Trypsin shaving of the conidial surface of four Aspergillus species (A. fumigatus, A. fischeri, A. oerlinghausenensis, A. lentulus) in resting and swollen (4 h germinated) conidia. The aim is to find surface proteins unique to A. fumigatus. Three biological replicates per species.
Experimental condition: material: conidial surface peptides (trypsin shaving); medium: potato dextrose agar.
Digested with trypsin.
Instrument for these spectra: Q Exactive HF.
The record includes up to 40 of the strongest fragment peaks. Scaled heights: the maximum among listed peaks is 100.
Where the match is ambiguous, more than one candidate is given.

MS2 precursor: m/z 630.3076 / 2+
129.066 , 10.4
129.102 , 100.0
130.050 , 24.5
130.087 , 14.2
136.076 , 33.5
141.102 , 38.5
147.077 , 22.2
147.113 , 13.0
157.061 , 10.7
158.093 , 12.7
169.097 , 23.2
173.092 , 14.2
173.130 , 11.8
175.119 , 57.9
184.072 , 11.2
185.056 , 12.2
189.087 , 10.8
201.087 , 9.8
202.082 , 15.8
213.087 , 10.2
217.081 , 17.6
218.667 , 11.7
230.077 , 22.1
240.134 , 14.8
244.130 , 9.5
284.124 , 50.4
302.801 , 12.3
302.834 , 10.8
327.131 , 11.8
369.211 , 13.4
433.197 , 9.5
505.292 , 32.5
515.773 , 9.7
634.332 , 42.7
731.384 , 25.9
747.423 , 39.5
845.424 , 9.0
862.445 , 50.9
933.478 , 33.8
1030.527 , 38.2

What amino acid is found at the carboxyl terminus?
Arginine, written R.

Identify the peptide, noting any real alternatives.
NDPADIEAMKR - firm, 99%

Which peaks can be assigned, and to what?
y1 = 175.119 | y7 = 862.445 | internal-DPA = 284.124 | y5 = 634.332 | y6 = 747.423 | internal-PA-CO = 141.102 | y9 = 1030.527 | y8 = 933.478 | y4 = 505.292 | internal-PA = 169.097 | b2 = 230.077 | a2 = 202.082 | internal-EA-CO = 173.092 | y1-NH3 = 158.093 | b3 = 327.131 | internal-DP = 213.087 | internal-EA = 201.087 | y9^2+ = 515.773 | y7-NH3 = 845.424

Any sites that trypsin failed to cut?
The enzyme failed to cut after K10, giving a count of 1.